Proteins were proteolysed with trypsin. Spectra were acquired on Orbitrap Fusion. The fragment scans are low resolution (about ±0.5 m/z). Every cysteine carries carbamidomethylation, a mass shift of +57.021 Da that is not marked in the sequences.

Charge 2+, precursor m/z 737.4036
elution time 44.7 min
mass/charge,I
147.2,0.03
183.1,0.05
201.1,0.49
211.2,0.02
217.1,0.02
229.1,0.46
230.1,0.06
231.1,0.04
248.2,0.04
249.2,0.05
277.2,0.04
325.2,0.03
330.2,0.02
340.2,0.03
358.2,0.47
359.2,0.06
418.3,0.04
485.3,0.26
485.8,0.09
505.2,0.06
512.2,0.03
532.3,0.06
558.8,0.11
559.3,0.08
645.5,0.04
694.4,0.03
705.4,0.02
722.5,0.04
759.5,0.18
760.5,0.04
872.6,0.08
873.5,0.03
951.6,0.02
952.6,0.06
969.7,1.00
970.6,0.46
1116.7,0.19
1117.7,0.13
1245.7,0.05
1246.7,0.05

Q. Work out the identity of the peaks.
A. y1 +K 147.2 | y2 +T 248.2 | y4 +GI 418.3 | y5 +N 532.3 | y6 +L 645.5 | y7 +N 759.5 | y8 +I 872.6 | y9 +P 969.7 | y9 2+ 485.3 | y10 +F 1116.7 | y10 2+ 558.8 | y11 +E 1245.7 | b2 +DL 229.1 | b3 +E 358.2 | b4 +F 505.2 | y9-H2O 951.6 | y9-NH3 952.6 | b2-H2O 211.2 | b3-H2O 340.2 | a2 201.1 | a3 330.2 | b3 isotope 359.2 | y7 isotope 760.5 | y8 isotope 873.5 | y9 isotope 970.6 | y10 isotope 1117.7 | y11 isotope 1246.7

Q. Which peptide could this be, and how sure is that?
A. DLEFPINLNGITK - confident, 99%